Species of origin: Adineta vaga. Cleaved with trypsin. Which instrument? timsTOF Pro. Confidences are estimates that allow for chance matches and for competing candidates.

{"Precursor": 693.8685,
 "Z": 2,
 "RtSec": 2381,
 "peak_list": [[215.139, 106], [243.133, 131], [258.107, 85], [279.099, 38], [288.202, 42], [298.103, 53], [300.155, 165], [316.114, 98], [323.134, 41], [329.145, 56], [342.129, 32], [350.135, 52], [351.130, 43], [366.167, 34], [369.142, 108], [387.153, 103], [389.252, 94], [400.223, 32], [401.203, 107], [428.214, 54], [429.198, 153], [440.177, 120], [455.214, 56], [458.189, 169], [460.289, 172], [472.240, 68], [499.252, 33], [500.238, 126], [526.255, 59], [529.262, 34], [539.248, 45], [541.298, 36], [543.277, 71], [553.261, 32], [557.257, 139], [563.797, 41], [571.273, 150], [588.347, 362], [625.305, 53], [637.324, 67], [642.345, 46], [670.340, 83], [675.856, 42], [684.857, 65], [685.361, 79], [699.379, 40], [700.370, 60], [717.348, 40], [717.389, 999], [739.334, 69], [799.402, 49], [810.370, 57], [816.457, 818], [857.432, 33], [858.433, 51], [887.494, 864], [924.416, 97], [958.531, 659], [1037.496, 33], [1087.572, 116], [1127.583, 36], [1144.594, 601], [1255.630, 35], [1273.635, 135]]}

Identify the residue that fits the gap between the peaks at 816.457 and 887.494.
The gap comes to 71.037. The residue that fits is alanine (A), residue mass 71.037.

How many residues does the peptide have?
Peptide length = 13 residues.

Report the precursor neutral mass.
Evaluating 2 × (m/z − 1.00728) gives 1385.722 Da.

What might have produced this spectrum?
{"IEGEAAVEQATLR": "high, 99%"}

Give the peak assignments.
mz,ion
215.139,a2
243.133,b2
258.107,int(EQ)
288.202,y2
298.103,int(EGE-H2O)
300.155,b3
316.114,int(EGE)
329.145,int(EQA)
387.153,int(EGEA)
389.252,y3
400.223,y7-NH3 2+
401.203,a4
428.214,int(AVEQ)
429.198,b4
460.289,y4
472.240,a5
500.238,b5
543.277,a6
553.261,b6-H2O
563.797,y11-H2O 2+
571.273,b6
588.347,y5
637.324,y12 2+
642.345,a7
670.340,b7
684.857,prec-H2O 2+
685.361,prec-H2O 2+ 13C
699.379,y6-H2O
717.389,y6
816.457,y7
887.494,y8
958.531,y9
1087.572,y10
1144.594,y11
1255.630,y12-H2O
1273.635,y12